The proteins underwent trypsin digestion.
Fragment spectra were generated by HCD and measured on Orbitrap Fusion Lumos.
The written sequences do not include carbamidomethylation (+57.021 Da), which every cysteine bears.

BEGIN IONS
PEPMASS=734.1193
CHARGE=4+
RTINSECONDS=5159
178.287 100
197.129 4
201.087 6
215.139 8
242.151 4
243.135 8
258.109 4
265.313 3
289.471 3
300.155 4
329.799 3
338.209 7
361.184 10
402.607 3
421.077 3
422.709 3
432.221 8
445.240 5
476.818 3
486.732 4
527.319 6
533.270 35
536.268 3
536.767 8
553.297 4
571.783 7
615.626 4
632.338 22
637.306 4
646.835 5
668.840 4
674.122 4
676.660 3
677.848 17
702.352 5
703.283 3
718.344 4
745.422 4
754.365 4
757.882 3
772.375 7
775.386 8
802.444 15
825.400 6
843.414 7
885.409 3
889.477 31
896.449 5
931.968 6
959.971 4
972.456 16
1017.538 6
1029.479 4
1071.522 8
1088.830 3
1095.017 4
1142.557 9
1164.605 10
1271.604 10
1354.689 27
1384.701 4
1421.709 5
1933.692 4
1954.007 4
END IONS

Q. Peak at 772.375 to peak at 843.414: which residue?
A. Taking the difference yields 71.039, in agreement with alanine (A), residue mass 71.037.

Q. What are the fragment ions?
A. {"201.087": "internal-EA", "215.139": "a2", "242.151": "internal-IQ", "243.135": "b2", "258.109": "internal-QE", "300.155": "internal-AEV", "338.209": "b3-H2O", "361.184": "y3", "432.221": "y4", "445.240": "y9 2+", "533.270": "y5", "632.338": "y6", "646.835": "y12 2+", "702.352": "y13-H2O 2+", "745.422": "y7", "754.365": "b7-H2O", "772.375": "b7", "775.386": "y14 2+", "802.444": "y8", "825.400": "b8-H2O", "843.414": "b8", "889.477": "y9", "896.449": "y16 2+", "931.968": "y17 2+", "972.456": "b9", "1017.538": "y10", "1071.522": "b10", "1142.557": "b11", "1164.605": "y11", "1271.604": "b12", "1384.701": "b13", "1421.709": "y13"}

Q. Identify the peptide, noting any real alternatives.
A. EIISEAEAEVAEIQEQFQSGLVTAGER
Certainty: 99%

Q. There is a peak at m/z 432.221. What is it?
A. m/z 432.221 is due to y4, that is, the last 4 residues (AGER), charge 1+.

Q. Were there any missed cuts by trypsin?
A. No missed cleavages.

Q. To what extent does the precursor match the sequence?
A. Theory gives m/z 734.1148; the error is then +6.1 ppm.

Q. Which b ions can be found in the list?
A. b2, b7, b8, b9, b10, b11, b12 and b13.